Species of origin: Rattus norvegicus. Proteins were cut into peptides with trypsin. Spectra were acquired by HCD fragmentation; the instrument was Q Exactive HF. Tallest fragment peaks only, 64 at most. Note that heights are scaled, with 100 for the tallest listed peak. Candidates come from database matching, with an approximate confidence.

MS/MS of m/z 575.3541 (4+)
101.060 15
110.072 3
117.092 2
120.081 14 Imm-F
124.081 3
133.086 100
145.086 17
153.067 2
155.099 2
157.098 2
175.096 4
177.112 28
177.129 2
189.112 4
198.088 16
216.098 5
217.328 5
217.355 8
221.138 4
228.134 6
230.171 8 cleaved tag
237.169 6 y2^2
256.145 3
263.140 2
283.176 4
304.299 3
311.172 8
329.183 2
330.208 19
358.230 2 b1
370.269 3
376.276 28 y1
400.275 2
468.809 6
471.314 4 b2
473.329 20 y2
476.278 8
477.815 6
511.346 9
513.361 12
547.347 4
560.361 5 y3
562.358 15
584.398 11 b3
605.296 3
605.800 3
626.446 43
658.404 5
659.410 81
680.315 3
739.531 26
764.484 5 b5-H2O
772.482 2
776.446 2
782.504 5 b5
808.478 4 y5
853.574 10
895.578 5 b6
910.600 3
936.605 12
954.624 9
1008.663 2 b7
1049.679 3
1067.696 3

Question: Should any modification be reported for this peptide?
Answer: Modified: yes (a TMT 6/10/11-plex tag on the N-terminus and a TMT 6/10/11-plex tag on K17).

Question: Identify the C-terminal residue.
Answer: Lysine, symbol K.

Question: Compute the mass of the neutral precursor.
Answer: From (m/z − 1.00728) × 4 we get 2297.387 Da.

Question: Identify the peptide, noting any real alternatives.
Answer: [TMT6plex]-QLLPTLLQGPSIFTSPK[TMT6plex]
Confidence: 0.99
Likely also present: [TMT6plex]-GLLIINTLPWK[TMT6plex], charge 3, m/z 576.04; its peaks: b2 400.275, b3 513.361, y2 562.358, b4 626.446, y3 659.410, b5 739.531, b6 853.574, b7 954.624